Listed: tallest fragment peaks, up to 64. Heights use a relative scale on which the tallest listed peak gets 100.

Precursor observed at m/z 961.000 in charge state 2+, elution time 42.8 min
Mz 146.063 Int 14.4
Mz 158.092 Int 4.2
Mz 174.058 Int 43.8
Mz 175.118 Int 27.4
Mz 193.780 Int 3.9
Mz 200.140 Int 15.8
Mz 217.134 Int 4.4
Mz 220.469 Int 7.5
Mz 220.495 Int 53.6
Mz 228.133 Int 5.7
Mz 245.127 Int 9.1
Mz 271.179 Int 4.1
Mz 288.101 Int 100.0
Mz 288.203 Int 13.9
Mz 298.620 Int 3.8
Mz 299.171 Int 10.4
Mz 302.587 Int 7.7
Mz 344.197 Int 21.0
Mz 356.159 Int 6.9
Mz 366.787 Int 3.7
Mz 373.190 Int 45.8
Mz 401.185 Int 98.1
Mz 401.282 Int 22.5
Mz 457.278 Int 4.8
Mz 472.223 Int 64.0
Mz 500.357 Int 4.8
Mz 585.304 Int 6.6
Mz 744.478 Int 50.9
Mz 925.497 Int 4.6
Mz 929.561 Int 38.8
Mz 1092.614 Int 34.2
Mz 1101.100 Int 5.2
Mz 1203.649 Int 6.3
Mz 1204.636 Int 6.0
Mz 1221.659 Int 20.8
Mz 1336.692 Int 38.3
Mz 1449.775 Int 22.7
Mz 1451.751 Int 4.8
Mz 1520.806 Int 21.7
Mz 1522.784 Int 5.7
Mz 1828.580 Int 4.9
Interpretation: [Acetyl]-MNIAIDEYGQPFVILR [99%]
Modified residues: acetylation on the N-terminus
Calculated monoisotopic mass: 1919.9815 Da
Matched intensity: 87%
Protein's organism: Plasmodium falciparum
Neutral mass: 1919.985 Da
Residues whose order the peaks leave open: G9-Q10, P11-F12
Interpreted peaks:
* 146.063 = a1
* 158.092 = y1-NH3
* 174.058 = b1
* 175.118 = y1
* 200.140 = int(NI-CO)
* 217.134 = int(PF-CO)
* 228.133 = int(NI)
* 245.127 = int(PF)
* 271.179 = y2-NH3
* 288.101 = b2
* 288.203 = y2
* 299.171 = int(NIA)
* 344.197 = int(PFV)
* 373.190 = a3
* 401.185 = b3
* 401.282 = y3
* 457.278 = int(PFVI)
* 472.223 = b4
* 500.357 = y4
* 585.304 = b5
* 744.478 = y6
* 929.561 = y8
* 1092.614 = y9
* 1203.649 = y10-H2O
* 1204.636 = y10-NH3
* 1221.659 = y10
* 1336.692 = y11
* 1449.775 = y12
* 1520.806 = y13

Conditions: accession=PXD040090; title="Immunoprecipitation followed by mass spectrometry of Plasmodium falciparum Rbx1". Sample origin: Plasmodium falciparum 3D7. Recorded for this sample: genotype: episomal PfRbx1-myc expression; treatment: Myc-Trap immunoprecipitation; extract: anti-Myc immunoprecipitate eluate. The protease here was trypsin. Instrument and fragmentation method: Q Exactive HF, HCD.